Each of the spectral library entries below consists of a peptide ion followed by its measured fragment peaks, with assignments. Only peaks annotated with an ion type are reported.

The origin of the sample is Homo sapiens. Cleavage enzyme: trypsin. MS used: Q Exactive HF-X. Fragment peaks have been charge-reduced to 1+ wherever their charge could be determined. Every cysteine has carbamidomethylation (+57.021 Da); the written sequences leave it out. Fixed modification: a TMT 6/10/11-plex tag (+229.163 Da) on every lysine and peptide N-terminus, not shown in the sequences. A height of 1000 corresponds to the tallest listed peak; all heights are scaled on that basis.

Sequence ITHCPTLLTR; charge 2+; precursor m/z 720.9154
110.071 <130>[Imm-H] 112.087 <55>[Imm-R-NH3]
158.093 <87>[y1-NH3] 175.119 <393>[y1]
230.171 <1000>[intact tag] 315.260 <167>[a1]
343.255 <179>[b1] 444.303 <78>[b2]
581.363 <81>[b3] 700.437 <121>[y6]
741.394 <182>[b4] 860.467 <89>[y7]
921.484 <190>[b6-H2O] 939.494 <133>[b6]
997.527 <93>[y8] 1098.575 <187>[y9]
Posterior probability: 99%

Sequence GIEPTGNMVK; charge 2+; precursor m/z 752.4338
230.171 <1000>[intact tag] 287.192 <233>[b1]
372.282 <165>[a2] 376.276 <503>[y1]
400.276 <243>[b2] 475.345 <100>[y2]
501.324 <144>[a3] 529.319 <395>[b3]
606.387 <65>[y3] 777.452 <69>[y5]
898.485 <112>[b7] 975.552 <310>[y7]
1029.527 <101>[b8] 1503.869 <941>[prec]
Posterior probability: 99%

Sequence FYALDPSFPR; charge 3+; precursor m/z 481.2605
120.081 <172>[Imm-F] 136.076 <116>[Imm-Y]
157.097 <79>[internal PS-CO] 158.093 <57>[y1-NH3]
167.082 <76>[internal PS-H2O] 175.119 <201>[y1]
185.092 <146>[internal PS] 229.119 <73>[internal LD]
230.171 <458>[intact tag] 255.146 <488>[y2-NH3]
272.172 <240>[y2] 349.244 <160>[a1]
377.239 <569>[b1] 402.214 <67>[y3-NH3]
419.241 <179>[y3] 506.273 <615>[y4]
512.308 <200>[a2] 540.303 <862>[b2]
583.345 <199>[a3] 585.315 <70>[y5-H2O]
603.326 <1000>[y5] 611.340 <846>[b3]
724.424 <91>[b4] 839.452 <126>[b5]
Posterior probability: 99%